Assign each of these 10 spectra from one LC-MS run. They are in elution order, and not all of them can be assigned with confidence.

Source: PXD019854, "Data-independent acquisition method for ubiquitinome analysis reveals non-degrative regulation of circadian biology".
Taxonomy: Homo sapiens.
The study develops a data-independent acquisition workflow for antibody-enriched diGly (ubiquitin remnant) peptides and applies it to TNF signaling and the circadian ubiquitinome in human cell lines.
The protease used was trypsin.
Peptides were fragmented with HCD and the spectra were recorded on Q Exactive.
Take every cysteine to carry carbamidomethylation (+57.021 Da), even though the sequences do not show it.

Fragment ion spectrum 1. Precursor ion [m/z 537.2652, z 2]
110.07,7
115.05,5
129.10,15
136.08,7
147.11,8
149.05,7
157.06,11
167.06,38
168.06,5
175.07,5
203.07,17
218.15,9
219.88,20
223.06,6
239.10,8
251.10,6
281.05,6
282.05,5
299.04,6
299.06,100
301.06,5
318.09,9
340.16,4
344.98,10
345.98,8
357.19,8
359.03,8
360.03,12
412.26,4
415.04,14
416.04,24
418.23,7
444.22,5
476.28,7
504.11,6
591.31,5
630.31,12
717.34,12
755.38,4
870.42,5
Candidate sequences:
  NK(+114.04)SPDAEAK - 90%
Modified residues: a diglycine remnant of ubiquitin on K2 | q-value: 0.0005 | Organism: Homo sapiens
Fragment ions:
110.07,7 "none"
115.05,5 "none"
129.10,15 "y1-H2O+"
136.08,7 "none"
147.11,8 "y1+"
149.05,7 "none"
157.06,11 "none"
167.06,38 "none"
168.06,5 "none"
175.07,5 "none"
203.07,17 "none"
218.15,9 "y2+"
219.88,20 "none"
223.06,6 "none"
239.10,8 "none"
251.10,6 "none"
281.05,6 "none"
282.05,5 "none"
299.04,6 "none"
299.06,100 "none"
301.06,5 "none"
318.09,9 "none"
340.16,4 "b2-NH3+"
344.98,10 "none"
345.98,8 "none"
357.19,8 "b2+"
359.03,8 "none"
360.03,12 "none"
412.26,4 "none"
415.04,14 "none"
416.04,24 "none"
418.23,7 "y4+"
444.22,5 "b3+"
476.28,7 "none"
504.11,6 "none"
591.31,5 "none"
630.31,12 "y6+"
717.34,12 "y7+"
755.38,4 "none"
870.42,5 "none"

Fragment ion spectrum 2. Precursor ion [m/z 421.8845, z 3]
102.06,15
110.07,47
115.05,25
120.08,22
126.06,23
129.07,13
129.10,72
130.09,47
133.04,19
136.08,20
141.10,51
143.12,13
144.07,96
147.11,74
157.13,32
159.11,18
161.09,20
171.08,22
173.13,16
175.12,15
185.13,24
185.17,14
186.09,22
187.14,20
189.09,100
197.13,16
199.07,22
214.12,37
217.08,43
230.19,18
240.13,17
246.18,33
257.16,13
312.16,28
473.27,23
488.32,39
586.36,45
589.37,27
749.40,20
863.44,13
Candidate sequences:
  DTLANCTK(+114.04)VK - 99%
Modified residues: a diglycine remnant of ubiquitin on K8 | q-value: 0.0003 | Organism: Homo sapiens
Fragment ions:
102.06,15 "none"
110.07,47 "none"
115.05,25 "none"
120.08,22 "none"
126.06,23 "none"
129.07,13 "none"
129.10,72 "y1-H2O+"
130.09,47 "y1-NH3+"
133.04,19 "imm. C(cam)"
136.08,20 "none"
141.10,51 "none"
143.12,13 "none"
144.07,96 "none"
147.11,74 "y1+"
157.13,32 "none"
159.11,18 "none"
161.09,20 "none"
171.08,22 "none"
173.13,16 "none"
175.12,15 "none"
185.13,24 "none"
185.17,14 "none"
186.09,22 "none"
187.14,20 "none"
189.09,100 "a2+"
197.13,16 "none"
199.07,22 "b2-H2O+"
214.12,37 "none"
217.08,43 "b2+"
230.19,18 "none"
240.13,17 "none"
246.18,33 "y2+"
257.16,13 "none"
312.16,28 "b3-H2O+"
473.27,23 "none"
488.32,39 "y3+"
586.36,45 "none"
589.37,27 "y4+"
749.40,20 "y5+"
863.44,13 "y6+"

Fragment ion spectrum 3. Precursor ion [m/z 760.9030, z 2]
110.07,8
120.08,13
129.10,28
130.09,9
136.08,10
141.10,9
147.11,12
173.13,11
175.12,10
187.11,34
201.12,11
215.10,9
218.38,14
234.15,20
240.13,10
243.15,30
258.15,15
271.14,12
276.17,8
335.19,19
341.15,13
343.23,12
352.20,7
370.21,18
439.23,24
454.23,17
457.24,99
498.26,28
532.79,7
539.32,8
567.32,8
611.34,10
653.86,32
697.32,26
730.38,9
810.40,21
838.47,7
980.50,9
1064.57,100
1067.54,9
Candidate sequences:
  DVK(+114.04)PENLLYTSK - 99%
Modified residues: a diglycine remnant of ubiquitin on K3 | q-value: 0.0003
Fragment ions:
110.07,8 "none"
120.08,13 "none"
129.10,28 "y1-H2O+"
130.09,9 "y1-NH3+"
136.08,10 "imm. Y"
141.10,9 "none"
147.11,12 "y1+"
173.13,11 "none"
175.12,10 "none"
187.11,34 "a2+"
201.12,11 "none"
215.10,9 "b2+"
218.38,14 "none"
234.15,20 "y2+"
240.13,10 "none"
243.15,30 "none"
258.15,15 "none"
271.14,12 "none"
276.17,8 "none"
335.19,19 "y3+"
341.15,13 "PEN internal"
343.23,12 "none"
352.20,7 "none"
370.21,18 "none"
439.23,24 "b3-H2O+"
454.23,17 "PENL internal"
457.24,99 "b3+"
498.26,28 "y4+"
532.79,7 "y9++"
539.32,8 "none"
567.32,8 "PENLL internal"
611.34,10 "y5+"
653.86,32 "y10++"
697.32,26 "none"
730.38,9 "PENLLY internal"
810.40,21 "none"
838.47,7 "y7+"
980.50,9 "none"
1064.57,100 "y9+"
1067.54,9 "none"

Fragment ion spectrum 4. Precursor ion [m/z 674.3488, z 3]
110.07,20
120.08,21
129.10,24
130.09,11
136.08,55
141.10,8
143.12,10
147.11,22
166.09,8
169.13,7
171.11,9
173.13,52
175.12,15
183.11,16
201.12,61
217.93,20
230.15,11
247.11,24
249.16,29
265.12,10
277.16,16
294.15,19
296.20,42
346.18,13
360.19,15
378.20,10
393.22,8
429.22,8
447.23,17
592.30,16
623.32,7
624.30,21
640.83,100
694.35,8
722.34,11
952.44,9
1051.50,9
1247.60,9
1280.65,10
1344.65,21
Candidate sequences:
  LSLYTVPPEGK(+114.04)AEEVM(+15.99)K - 90%
Modified residues: a diglycine remnant of ubiquitin on K11 and oxidation on M16 | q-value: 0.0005 | Organism: Homo sapiens
Fragment ions:
110.07,20 "none"
120.08,21 "none"
129.10,24 "y1-H2O+"
130.09,11 "y1-NH3+"
136.08,55 "imm. Y"
141.10,8 "none"
143.12,10 "none"
147.11,22 "y1+"
166.09,8 "none"
169.13,7 "none"
171.11,9 "none"
173.13,52 "a2+"
175.12,15 "none"
183.11,16 "b2-H2O+"
201.12,61 "b2+"
217.93,20 "none"
230.15,11 "y2-CH4SO+"
247.11,24 "YT-H2O internal"
249.16,29 "LY-CO internal"
265.12,10 "YT internal"
277.16,16 "LY internal"
294.15,19 "y2+"
296.20,42 "b3-H2O+"
346.18,13 "none"
360.19,15 "LYT-H2O internal"
378.20,10 "LYT internal"
393.22,8 "y3+"
429.22,8 "none"
447.23,17 "none"
592.30,16 "y10-CH4SO++"
623.32,7 "PPEGK(+114.04) internal"
624.30,21 "y10++"
640.83,100 "none"
694.35,8 "PPEGK(+114.04)A internal"
722.34,11 "y6+"
952.44,9 "none"
1051.50,9 "none"
1247.60,9 "y10+"
1280.65,10 "y11-CH4SO+"
1344.65,21 "y11+"

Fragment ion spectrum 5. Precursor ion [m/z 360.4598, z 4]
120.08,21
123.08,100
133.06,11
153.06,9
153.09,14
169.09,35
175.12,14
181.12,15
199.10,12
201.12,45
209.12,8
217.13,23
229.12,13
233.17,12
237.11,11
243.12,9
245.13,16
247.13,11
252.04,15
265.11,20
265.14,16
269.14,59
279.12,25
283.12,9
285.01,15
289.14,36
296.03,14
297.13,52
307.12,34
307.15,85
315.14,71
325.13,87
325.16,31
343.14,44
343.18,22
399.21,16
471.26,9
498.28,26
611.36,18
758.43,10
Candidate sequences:
  LK(+114.04)DLPFIVSHR - 90%
Modified residues: a diglycine remnant of ubiquitin on K2 | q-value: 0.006 | Organism: Homo sapiens
Fragment ions:
120.08,21 "imm. F"
123.08,100 "none"
133.06,11 "none"
153.06,9 "none"
153.09,14 "none"
169.09,35 "none"
175.12,14 "y1+"
181.12,15 "none"
199.10,12 "none"
201.12,45 "none"
209.12,8 "none"
217.13,23 "none"
229.12,13 "none"
233.17,12 "none"
237.11,11 "none"
243.12,9 "none"
245.13,16 "none"
247.13,11 "none"
252.04,15 "none"
265.11,20 "none"
265.14,16 "none"
269.14,59 "none"
279.12,25 "none"
283.12,9 "none"
285.01,15 "none"
289.14,36 "none"
296.03,14 "none"
297.13,52 "none"
307.12,34 "none"
307.15,85 "none"
315.14,71 "none"
325.13,87 "none"
325.16,31 "none"
343.14,44 "none"
343.18,22 "none"
399.21,16 "y3+"
471.26,9 "b3+"
498.28,26 "y4+"
611.36,18 "y5+"
758.43,10 "y6+"

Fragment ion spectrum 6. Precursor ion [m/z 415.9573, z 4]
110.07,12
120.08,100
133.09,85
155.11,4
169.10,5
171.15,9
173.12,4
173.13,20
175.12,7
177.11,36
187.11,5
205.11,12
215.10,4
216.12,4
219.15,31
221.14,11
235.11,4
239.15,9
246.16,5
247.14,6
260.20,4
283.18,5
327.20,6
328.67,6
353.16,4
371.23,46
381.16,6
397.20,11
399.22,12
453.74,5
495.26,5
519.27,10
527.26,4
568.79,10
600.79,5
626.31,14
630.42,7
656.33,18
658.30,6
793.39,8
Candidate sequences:
  FVVDFM(+15.99)LHHCIAR - 99%
Modified residues: oxidation on M6 | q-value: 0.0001 | Organism: Homo sapiens
Fragment ions:
110.07,12 "imm. H"
120.08,100 "imm. F"
133.09,85 "none"
155.11,4 "none"
169.10,5 "none"
171.15,9 "none"
173.12,4 "none"
173.13,20 "none"
175.12,7 "y1+"
177.11,36 "none"
187.11,5 "VD-CO internal"
205.11,12 "none"
215.10,4 "VD internal"
216.12,4 "none"
219.15,31 "a2+"
221.14,11 "none"
235.11,4 "none"
239.15,9 "none"
246.16,5 "y2+"
247.14,6 "b2+"
260.20,4 "none"
283.18,5 "none"
327.20,6 "none"
328.67,6 "y5++"
353.16,4 "none"
371.23,46 "none"
381.16,6 "none"
397.20,11 "y6++"
399.22,12 "none"
453.74,5 "y7++"
495.26,5 "y8-CH4SO++"
519.27,10 "y4+"
527.26,4 "y8++"
568.79,10 "y9-CH4SO++"
600.79,5 "y9++"
626.31,14 "y10-CH4SO++"
630.42,7 "none"
656.33,18 "y5+"
658.30,6 "y10++"
793.39,8 "y6+"

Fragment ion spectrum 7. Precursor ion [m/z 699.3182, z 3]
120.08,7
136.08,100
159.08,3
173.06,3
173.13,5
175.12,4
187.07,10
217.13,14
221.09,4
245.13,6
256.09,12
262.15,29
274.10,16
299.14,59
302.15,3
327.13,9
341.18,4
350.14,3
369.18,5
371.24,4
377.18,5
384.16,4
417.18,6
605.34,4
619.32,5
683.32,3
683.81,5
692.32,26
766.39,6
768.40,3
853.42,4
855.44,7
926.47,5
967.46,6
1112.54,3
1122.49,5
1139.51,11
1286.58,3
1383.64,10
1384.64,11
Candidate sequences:
  YYGESLPFGDNSFK(+114.04)DSR - 99%
Modified residues: a diglycine remnant of ubiquitin on K14 | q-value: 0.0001 | Organism: Homo sapiens
Fragment ions:
120.08,7 "imm. F"
136.08,100 "imm. Y"
159.08,3 "GE-CO internal"
173.06,3 "GD internal"
173.13,5 "none"
175.12,4 "y1+"
187.07,10 "GE internal"
217.13,14 "PF-CO internal"
221.09,4 "YG internal"
245.13,6 "PF internal"
256.09,12 "GES-H2O internal"
262.15,29 "y2+"
274.10,16 "GES internal"
299.14,59 "a2+"
302.15,3 "PFG internal"
327.13,9 "b2+"
341.18,4 "none"
350.14,3 "YGE internal"
369.18,5 "none"
371.24,4 "none"
377.18,5 "y3+"
384.16,4 "b3+"
417.18,6 "PFGD internal"
605.34,4 "none"
619.32,5 "y4+"
683.32,3 "y11-H2O++"
683.81,5 "y11-NH3++"
692.32,26 "y11++"
766.39,6 "y5+"
768.40,3 "none"
853.42,4 "y6+"
855.44,7 "none"
926.47,5 "none"
967.46,6 "y7+"
1112.54,3 "none"
1122.49,5 "y9-NH3+"
1139.51,11 "y9+"
1286.58,3 "y10+"
1383.64,10 "y11+"
1384.64,11 "y11+ iso1"

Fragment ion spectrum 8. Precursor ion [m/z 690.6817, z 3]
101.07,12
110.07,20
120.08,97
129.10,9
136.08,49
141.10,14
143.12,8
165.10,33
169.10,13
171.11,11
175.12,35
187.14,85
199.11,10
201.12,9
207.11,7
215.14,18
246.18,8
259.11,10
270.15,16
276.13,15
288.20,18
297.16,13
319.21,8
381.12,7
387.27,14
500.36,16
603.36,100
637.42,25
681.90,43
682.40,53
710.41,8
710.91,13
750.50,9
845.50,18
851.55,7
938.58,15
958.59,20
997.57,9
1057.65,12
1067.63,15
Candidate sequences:
  FQDNGACGYVLK(+114.04)PAFLR - 90%
Modified residues: a diglycine remnant of ubiquitin on K12 | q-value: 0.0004 | Organism: Homo sapiens
Fragment ions:
101.07,12 "imm. Q"
110.07,20 "none"
120.08,97 "imm. F"
129.10,9 "none"
136.08,49 "imm. Y"
141.10,14 "PA-CO internal"
143.12,8 "none"
165.10,33 "none"
169.10,13 "PA internal"
171.11,11 "none"
175.12,35 "y1+"
187.14,85 "none"
199.11,10 "none"
201.12,9 "none"
207.11,7 "none"
215.14,18 "none"
246.18,8 "none"
259.11,10 "b2-NH3+"
270.15,16 "none"
276.13,15 "b2+"
288.20,18 "y2+"
297.16,13 "none"
319.21,8 "none"
381.12,7 "CGY internal"
387.27,14 "none"
500.36,16 "none"
603.36,100 "y5+"
637.42,25 "none"
681.90,43 "none"
682.40,53 "none"
710.41,8 "none"
710.91,13 "none"
750.50,9 "none"
845.50,18 "y6+"
851.55,7 "none"
938.58,15 "none"
958.59,20 "y7+"
997.57,9 "none"
1057.65,12 "y8+"
1067.63,15 "none"

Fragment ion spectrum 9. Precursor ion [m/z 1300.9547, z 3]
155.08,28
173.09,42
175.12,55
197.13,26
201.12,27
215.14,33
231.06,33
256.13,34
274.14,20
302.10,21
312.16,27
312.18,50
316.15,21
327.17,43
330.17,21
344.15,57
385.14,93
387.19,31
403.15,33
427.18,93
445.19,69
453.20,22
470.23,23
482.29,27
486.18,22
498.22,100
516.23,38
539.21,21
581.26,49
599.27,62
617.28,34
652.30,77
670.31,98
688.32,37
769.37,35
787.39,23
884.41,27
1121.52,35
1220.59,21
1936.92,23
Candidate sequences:
  DDITATAVDITSCGNFAVIGLSSGTVDVYNM(+15.99)QSGIHR - 90%
Modified residues: oxidation on M31 | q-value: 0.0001 | Organism: Homo sapiens
Fragment ions:
155.08,28 "TA-H2O internal"
173.09,42 "TA internal"
175.12,55 "y1+"
197.13,26 "IT-H2O internal"
201.12,27 "LS internal"
215.14,33 "IT internal"
231.06,33 "b2+"
256.13,34 "TAT-H2O internal"
274.14,20 "TAT internal"
302.10,21 "none"
312.16,27 "DIT-H2O internal"
312.18,50 "y2+"
316.15,21 "a3+"
327.17,43 "none"
330.17,21 "DIT internal"
344.15,57 "b3+"
385.14,93 "none"
387.19,31 "TAVD internal"
403.15,33 "none"
427.18,93 "b4-H2O+"
445.19,69 "b4+"
453.20,22 "none"
470.23,23 "none"
482.29,27 "y4+"
486.18,22 "none"
498.22,100 "b5-H2O+"
516.23,38 "b5+"
539.21,21 "none"
581.26,49 "none"
599.27,62 "b6-H2O+"
617.28,34 "b6+"
652.30,77 "none"
670.31,98 "b7-H2O+"
688.32,37 "b7+"
769.37,35 "b8-H2O+"
787.39,23 "b8+"
884.41,27 "b9-H2O+"
1121.52,35 "y9+"
1220.59,21 "y10+"
1936.92,23 "y18+"

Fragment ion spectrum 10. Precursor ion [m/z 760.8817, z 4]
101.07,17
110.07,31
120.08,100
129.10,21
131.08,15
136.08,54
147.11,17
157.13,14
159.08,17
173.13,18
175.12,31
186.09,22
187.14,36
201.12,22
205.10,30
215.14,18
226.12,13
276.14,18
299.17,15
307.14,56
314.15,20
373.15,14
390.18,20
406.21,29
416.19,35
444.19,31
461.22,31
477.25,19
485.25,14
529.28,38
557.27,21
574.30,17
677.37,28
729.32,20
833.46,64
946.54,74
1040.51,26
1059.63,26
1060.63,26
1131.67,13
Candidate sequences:
  SALTVQFVTGSFIEK(+114.04)YDPTIEDFYR - 60%
  another sequence or form - 40%
Fragment ions:
101.07,17 "imm. Q"
110.07,31 "none"
120.08,100 "imm. F"
129.10,21 "none"
131.08,15 "a2+"
136.08,54 "imm. Y"
147.11,17 "none"
157.13,14 "none"
159.08,17 "b2+"
173.13,18 "none"
175.12,31 "y1+"
186.09,22 "none"
187.14,36 "none"
201.12,22 "none"
205.10,30 "none"
215.14,18 "none"
226.12,13 "none"
276.14,18 "none"
299.17,15 "none"
307.14,56 "none"
314.15,20 "none"
373.15,14 "none"
390.18,20 "none"
406.21,29 "none"
416.19,35 "none"
444.19,31 "none"
461.22,31 "none"
477.25,19 "none"
485.25,14 "y3+"
529.28,38 "none"
557.27,21 "none"
574.30,17 "none"
677.37,28 "none"
729.32,20 "y5+"
833.46,64 "none"
946.54,74 "none"
1040.51,26 "y8+"
1059.63,26 "none"
1060.63,26 "none"
1131.67,13 "none"
Probably mixed in: FGANAILGVSLAVCK (2+, m/z 760.42): y1+ 147.11, b2+ 205.10, b3+ 276.14, y2+ 307.14, b4+ 390.18, y3+ 406.21, b5+ 461.22, y4+ 477.25, b6+ 574.30, y6+ 677.37, y8+ 833.46, y9+ 946.54